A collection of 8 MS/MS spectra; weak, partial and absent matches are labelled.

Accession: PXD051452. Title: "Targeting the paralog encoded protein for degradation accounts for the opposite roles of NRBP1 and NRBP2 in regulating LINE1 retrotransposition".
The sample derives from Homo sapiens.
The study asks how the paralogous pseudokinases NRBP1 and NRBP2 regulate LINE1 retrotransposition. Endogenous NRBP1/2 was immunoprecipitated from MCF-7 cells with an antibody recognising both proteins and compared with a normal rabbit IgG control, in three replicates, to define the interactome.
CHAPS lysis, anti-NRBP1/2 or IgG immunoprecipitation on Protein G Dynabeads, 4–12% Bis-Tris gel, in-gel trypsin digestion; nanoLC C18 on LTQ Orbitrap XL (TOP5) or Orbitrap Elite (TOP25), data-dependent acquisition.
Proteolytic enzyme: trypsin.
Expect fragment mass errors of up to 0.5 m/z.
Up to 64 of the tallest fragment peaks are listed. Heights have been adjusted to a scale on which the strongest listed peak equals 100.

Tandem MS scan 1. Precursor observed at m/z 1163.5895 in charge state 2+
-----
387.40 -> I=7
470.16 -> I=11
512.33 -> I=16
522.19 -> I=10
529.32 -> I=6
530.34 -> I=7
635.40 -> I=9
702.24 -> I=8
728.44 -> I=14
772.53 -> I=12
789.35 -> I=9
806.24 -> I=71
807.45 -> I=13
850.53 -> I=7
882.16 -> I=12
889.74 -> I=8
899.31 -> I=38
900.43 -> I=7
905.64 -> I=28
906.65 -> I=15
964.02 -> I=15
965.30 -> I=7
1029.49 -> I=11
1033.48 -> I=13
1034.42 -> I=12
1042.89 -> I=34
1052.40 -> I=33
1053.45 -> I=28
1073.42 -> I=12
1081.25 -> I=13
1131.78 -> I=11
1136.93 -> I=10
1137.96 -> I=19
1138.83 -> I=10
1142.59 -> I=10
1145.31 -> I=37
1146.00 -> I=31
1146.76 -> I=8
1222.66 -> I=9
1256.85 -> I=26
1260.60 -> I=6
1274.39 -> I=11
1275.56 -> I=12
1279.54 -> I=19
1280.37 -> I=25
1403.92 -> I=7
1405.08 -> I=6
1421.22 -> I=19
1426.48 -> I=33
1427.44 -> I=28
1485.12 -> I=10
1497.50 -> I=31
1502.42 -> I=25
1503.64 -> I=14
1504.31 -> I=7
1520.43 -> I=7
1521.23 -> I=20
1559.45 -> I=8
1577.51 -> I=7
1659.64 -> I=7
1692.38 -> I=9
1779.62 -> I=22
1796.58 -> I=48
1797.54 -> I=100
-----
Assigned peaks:
y_4	522.19
b_5	530.34
y_5	635.40
b_7	728.44
y_7	806.24
y_15++	850.53
b_9-H2O	882.16
y_16++	899.31
y_19++	1042.89
y_9	1052.40
y_9 isotope	1053.45
b_12	1274.39
y_11	1279.54
y_12	1426.48
y_12 isotope	1427.44
y_13	1497.50
b_14	1520.43
b_15-H2O	1559.45
b_15	1577.51
y_16	1796.58
Likeliest peptide: VE[Methyl]GTEPTTAFNLFVGNLNFNK
Certainty: low, 50%
Next best: VEGTE[Methyl]PTTAFNLFVGNLNFNK - low, 40%

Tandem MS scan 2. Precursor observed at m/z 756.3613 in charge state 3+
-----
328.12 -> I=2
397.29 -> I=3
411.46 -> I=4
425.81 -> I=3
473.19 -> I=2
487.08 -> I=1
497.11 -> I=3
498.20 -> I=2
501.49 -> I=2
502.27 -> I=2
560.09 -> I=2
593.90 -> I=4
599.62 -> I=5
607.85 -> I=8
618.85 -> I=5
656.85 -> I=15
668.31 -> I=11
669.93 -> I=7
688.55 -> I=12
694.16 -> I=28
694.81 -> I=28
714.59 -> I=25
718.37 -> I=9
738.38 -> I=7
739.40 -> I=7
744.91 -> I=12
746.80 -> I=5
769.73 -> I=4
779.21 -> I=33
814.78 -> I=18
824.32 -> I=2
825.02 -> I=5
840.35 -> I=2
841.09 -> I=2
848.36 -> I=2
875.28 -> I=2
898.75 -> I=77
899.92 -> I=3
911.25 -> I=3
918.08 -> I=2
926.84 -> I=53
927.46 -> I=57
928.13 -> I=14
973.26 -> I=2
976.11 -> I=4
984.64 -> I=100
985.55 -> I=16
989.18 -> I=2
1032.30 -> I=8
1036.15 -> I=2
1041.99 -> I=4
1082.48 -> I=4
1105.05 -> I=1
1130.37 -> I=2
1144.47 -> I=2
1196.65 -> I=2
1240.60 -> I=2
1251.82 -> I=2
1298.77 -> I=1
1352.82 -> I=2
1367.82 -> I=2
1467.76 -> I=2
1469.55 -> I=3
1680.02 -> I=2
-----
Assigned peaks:
b_4-H2O	397.29
y_7++	425.81
y_18+++	656.85
y_11-H2O++	669.93
y_19-H2O+++	688.55
y_19+++	694.81
y_12++	714.59
y_20+++	718.37
y_13++	779.21
y_14++	814.78
b_9	840.35
y_15-H2O++	841.09
y_16++	898.75
b_10	911.25
y_17-H2O++	918.08
y_17++	926.84
y_18++	984.64
y_19-H2O++	1032.30
Likeliest peptide: DALDGPAAEAE[Methyl]PEHSFDGLRR
Certainty: low, 60%
Next best: DALDGPAAEAEPE[Methyl]HSFDGLRR - very low, 20%

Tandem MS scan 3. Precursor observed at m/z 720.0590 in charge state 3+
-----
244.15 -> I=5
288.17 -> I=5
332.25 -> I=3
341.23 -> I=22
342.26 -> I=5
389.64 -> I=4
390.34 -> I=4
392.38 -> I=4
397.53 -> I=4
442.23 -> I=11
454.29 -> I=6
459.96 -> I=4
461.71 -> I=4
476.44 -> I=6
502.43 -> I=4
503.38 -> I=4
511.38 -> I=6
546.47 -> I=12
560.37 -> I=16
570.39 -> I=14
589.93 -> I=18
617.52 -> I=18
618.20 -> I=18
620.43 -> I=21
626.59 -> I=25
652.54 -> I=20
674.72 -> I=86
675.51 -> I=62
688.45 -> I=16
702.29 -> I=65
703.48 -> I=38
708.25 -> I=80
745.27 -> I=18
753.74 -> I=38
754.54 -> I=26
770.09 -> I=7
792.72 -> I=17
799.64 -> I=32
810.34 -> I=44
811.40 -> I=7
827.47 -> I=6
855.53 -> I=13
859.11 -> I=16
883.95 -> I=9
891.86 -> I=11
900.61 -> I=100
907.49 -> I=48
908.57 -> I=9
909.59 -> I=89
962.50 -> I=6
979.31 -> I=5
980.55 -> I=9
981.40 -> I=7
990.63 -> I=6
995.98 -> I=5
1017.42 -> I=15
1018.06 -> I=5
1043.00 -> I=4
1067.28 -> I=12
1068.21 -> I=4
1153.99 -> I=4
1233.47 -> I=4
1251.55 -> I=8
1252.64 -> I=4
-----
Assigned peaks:
y_2	244.15
y_3	341.23
y_4	442.23
b_8++	454.29
b_10++	546.47
b_11++	589.93
y_13-H2O++	617.52
b_12++ or y_13-NH3++	618.20
b_6	620.43
y_13++	626.59
y_6	652.54
b_13++	674.72
b_15-H2O++ or b_15-NH3++	745.27
b_15++ or y_7	753.74
y_15++	770.09
y_8	810.34
y_8 isotope	811.40
b_17++	859.11
b_18-H2O++	900.61
b_8	907.49
b_8 isotope	908.57
b_18++	909.59
y_10	980.55
y_13	1251.55
y_13 isotope	1252.64
Likeliest peptide: RPPTPAPW[Trp->Kynurenin]PSSGLGTPLTPPK
Certainty: fairly high, 85%
Next best: none found
PTMs: oxidation to kynurenine on W8; Monoisotopic mass: 2157.1582 Da

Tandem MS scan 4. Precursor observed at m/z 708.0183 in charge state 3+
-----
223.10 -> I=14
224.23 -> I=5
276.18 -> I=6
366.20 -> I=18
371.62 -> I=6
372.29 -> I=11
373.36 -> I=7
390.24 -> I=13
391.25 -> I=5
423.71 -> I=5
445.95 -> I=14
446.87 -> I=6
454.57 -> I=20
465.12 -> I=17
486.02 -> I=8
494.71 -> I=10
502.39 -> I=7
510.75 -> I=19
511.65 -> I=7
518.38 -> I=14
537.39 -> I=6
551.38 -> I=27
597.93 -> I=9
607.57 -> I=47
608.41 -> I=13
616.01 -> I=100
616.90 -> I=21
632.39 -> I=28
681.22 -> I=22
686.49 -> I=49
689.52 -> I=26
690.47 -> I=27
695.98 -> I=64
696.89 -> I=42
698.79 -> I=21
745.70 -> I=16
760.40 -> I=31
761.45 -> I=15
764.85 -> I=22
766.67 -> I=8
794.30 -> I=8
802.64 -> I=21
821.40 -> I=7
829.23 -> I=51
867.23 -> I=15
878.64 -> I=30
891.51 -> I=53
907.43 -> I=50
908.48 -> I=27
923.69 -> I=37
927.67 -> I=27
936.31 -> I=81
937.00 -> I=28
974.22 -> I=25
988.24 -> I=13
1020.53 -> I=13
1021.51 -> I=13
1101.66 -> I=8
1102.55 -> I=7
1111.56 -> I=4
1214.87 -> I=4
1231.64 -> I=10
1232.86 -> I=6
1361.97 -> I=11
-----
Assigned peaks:
a_2	223.10
y_2	276.18
b_3	366.20
y_3-H2O	372.29
y_3	390.24
y_3 isotope	391.25
y_7++	454.57
b_4	465.12
b_9-H2O++	486.02
b_9++	494.71
y_8++	510.75
y_4	518.38
b_10++	551.38
y_10++	616.01
y_5	632.39
b_12++	681.22
b_6-NH3	690.47
b_13++	745.70
y_6	760.40
y_6 isotope	761.45
y_13++	764.85
b_14++	802.64
y_14++	829.23
y_15++	878.64
b_8	891.51
y_7	907.43
y_7 isotope	908.48
b_16++	923.69
y_16++	936.31
b_17++	974.22
y_8	1020.53
b_10	1101.66
b_11	1214.87
b_12	1361.97
Likeliest peptide: SYDVKNPSPLLM[Oxidation]QNQNTR via the M+1 peak
Certainty: high, 99%
Next best: none found
PTMs: oxidation on M12; Monoisotopic mass: 2120.0321 Da

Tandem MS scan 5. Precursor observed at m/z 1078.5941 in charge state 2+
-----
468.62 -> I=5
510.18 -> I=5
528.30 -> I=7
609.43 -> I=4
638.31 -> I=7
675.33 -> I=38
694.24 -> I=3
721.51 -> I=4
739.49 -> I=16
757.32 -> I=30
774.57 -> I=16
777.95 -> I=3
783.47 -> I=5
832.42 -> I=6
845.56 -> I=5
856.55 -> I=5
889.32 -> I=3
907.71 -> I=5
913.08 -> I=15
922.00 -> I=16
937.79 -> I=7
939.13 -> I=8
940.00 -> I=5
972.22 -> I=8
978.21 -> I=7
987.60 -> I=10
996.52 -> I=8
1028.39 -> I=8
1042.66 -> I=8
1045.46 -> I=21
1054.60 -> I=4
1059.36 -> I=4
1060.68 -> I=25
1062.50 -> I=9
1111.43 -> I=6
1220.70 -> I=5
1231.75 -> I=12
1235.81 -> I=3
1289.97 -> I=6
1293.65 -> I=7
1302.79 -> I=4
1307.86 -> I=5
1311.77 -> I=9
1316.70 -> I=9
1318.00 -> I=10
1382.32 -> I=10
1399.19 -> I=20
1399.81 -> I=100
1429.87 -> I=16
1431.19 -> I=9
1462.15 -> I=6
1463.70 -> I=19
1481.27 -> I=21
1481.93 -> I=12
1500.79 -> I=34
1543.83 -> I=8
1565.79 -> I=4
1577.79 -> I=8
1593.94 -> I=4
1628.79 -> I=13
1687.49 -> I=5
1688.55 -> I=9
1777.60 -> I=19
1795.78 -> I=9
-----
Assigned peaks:
b_5-H2O	510.18
b_5	528.30
b_6-H2O	638.31
y_7	675.33
b_7-H2O	739.49
b_7	757.32
y_8	774.57
y_9	845.56
y_18-H2O++	856.55
y_19-H2O++	913.08
y_19++	922.00
y_11-NH3	1028.39
y_11	1045.46
b_11	1111.43
y_13	1231.75
b_13-H2O	1293.65
y_14	1302.79
b_13	1311.77
y_15	1399.81
b_15-H2O	1463.70
b_15	1481.93
y_16	1500.79
b_17-H2O	1577.79
y_17	1628.79
b_19	1795.78
Likeliest peptide: AVE[Methyl]LTQTPASVEAAVGGTVTIK
Certainty: fairly high, 85%
Next best: none found
PTMs: methylation on E3; Monoisotopic mass: 2155.1736 Da

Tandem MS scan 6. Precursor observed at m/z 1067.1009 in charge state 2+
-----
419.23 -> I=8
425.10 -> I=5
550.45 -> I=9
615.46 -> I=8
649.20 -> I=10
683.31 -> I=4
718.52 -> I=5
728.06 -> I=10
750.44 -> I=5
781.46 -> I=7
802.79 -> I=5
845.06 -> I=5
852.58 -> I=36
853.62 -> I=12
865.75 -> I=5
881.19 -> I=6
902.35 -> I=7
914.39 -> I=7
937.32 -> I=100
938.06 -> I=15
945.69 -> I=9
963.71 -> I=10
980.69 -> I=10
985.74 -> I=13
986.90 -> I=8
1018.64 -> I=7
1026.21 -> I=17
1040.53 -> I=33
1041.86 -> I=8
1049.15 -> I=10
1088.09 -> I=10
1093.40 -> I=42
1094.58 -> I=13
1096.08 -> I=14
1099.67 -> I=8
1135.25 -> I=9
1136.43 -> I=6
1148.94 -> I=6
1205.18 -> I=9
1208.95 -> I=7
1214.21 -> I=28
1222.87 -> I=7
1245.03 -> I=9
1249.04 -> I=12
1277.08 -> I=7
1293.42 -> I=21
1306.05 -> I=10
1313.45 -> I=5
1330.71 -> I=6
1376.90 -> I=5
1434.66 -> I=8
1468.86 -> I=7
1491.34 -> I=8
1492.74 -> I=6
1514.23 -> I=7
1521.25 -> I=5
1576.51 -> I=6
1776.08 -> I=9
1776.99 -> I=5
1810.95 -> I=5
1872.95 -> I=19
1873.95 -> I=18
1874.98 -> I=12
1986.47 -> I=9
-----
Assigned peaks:
y_8	852.58
y_8 isotope	853.62
y_17++	937.32
y_9-NH3	963.71
y_9	980.69
y_18++	985.74
b_9	1040.53
y_10	1093.40
y_10 isotope	1094.58
y_16	1776.08
y_16 isotope	1776.99
y_17	1872.95
y_17 isotope	1873.95
Likeliest peptide: YPPPTE[Methyl]LLDLQPLPVSALR
Certainty: low, 50%
Next best: YPPPTELLD[Methyl]LQPLPVSALR - very low, 35%

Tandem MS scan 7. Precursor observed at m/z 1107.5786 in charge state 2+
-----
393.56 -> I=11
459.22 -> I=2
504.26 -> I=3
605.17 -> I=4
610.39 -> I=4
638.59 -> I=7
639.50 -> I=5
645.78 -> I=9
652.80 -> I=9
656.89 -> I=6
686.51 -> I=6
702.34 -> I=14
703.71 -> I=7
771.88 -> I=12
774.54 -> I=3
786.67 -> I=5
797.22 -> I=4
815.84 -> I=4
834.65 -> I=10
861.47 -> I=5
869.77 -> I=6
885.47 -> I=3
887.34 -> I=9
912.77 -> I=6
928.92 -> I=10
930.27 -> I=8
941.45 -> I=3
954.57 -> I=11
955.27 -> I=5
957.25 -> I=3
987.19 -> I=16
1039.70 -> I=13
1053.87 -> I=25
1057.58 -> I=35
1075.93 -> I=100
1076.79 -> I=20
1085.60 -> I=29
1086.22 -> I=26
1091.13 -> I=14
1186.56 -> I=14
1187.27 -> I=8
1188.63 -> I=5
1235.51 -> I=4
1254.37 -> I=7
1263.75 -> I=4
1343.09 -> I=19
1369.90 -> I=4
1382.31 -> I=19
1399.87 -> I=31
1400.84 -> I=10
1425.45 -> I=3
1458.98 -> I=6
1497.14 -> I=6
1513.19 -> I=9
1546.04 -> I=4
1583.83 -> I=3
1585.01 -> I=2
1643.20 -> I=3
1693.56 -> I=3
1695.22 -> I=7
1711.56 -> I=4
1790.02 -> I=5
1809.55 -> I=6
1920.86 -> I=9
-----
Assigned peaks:
b_6	702.34
y_6	774.54
b_7-H2O	797.22
y_7	887.34
y_9-H2O	1039.70
y_9	1057.58
y_10	1186.56
y_13	1399.87
y_13 isotope	1400.84
y_15	1583.83
y_15 isotope	1585.01
b_17-H2O	1790.02
b_18	1920.86
Likeliest peptide: [Delta:H(2)C(2)]-TDM[Oxidation]IQALGGVEGILEHTLFK
Certainty: fairly high, 85%
Next best: none found
PTMs: an acetaldehyde adduct on the N-terminus and oxidation on M3; Monoisotopic mass: 2213.1402 Da

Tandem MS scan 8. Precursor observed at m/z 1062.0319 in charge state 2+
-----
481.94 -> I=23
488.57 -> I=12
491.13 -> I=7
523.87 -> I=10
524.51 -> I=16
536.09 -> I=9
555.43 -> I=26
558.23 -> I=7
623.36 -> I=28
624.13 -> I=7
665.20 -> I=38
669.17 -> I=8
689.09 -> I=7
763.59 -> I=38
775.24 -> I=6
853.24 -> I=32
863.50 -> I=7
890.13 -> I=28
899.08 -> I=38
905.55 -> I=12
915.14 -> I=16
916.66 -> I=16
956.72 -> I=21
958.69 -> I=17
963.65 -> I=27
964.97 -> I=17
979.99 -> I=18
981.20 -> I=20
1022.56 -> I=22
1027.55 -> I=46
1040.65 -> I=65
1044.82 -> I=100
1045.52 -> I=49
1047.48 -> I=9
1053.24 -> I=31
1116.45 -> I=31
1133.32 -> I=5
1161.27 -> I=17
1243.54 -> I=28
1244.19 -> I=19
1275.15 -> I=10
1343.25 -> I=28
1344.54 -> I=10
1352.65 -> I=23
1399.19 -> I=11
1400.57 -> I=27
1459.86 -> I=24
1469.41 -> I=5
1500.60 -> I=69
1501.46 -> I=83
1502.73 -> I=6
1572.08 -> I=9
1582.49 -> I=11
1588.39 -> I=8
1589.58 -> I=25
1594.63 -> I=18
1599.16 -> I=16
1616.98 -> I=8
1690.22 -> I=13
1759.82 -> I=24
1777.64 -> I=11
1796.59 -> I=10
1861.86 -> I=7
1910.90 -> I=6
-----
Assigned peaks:
b_5	524.51
b_6	623.36
y_7	763.59
y_9	963.65
p-H2O++	1053.24
b_11-H2O	1243.54
b_13	1459.86
y_13	1500.60
y_17	1910.90
Likeliest peptide: [Acetyl]-VADPVVTFC[Carbamidomethyl]ETVVETSSLK
Certainty: fairly high, 85%
Next best: none found
PTMs: acetylation on the N-terminus and carbamidomethylation on C9; Monoisotopic mass: 2122.0504 Da